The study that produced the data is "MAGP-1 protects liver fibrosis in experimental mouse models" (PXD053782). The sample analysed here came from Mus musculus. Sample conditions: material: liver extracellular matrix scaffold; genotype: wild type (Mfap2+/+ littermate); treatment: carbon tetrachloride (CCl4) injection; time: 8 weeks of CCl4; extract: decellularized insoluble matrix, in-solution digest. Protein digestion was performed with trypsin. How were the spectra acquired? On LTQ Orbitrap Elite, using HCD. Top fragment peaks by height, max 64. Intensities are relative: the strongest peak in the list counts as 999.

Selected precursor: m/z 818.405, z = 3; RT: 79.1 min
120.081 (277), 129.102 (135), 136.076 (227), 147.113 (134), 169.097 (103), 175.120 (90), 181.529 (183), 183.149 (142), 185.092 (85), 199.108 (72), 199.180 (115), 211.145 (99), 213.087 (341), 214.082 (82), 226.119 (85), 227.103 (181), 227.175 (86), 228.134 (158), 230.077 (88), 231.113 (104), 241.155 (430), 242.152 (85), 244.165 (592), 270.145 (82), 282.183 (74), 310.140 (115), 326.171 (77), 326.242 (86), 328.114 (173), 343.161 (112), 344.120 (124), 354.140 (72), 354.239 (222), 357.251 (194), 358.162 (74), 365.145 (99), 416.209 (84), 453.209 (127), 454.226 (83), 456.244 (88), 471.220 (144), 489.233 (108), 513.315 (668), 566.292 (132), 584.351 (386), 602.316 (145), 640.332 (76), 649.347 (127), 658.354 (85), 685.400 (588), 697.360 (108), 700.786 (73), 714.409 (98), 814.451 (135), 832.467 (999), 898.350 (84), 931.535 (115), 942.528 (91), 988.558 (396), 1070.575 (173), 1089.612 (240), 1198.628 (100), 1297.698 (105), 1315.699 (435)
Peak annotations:
F immonium 120.081
Y immonium 136.076
int(AP) 169.097
y1 175.120
int(PL-28) 183.149
int(DP-28) 185.092
int(PE-28) 199.108
int(LL-28) 199.180
int(PL) 211.145
int(DP) 213.087
int(PE) 227.103
int(LL) 227.175
int(LN) 228.134
int(ND) 230.077
b2 241.155
int(LAG) 242.152
int(TAP) 270.145
int(APL) 282.183
a3 326.242
int(LND) 343.161
int(NDGG) 344.120
b3 354.239
int(LLND) 456.244
y5 513.315
y6 584.351
b6 640.332
y13-18(2+) 649.347
y13(2+) 658.354
y7 685.400
b7 697.360
y8-18 814.451
y8 832.467
y9 931.535
y10 988.558
y11 1089.612
y13-18 1297.698
y13 1315.699
Sequence: (fo)-VLLNDGGYYDPETGVFTAPLAGR (prob. 85%); or something else (prob. 15%)
Monoisotopic mass: 2452.1911 Da
Bonds covered: 13 of 22
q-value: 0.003
Precursor neutral mass: 2452.193 Da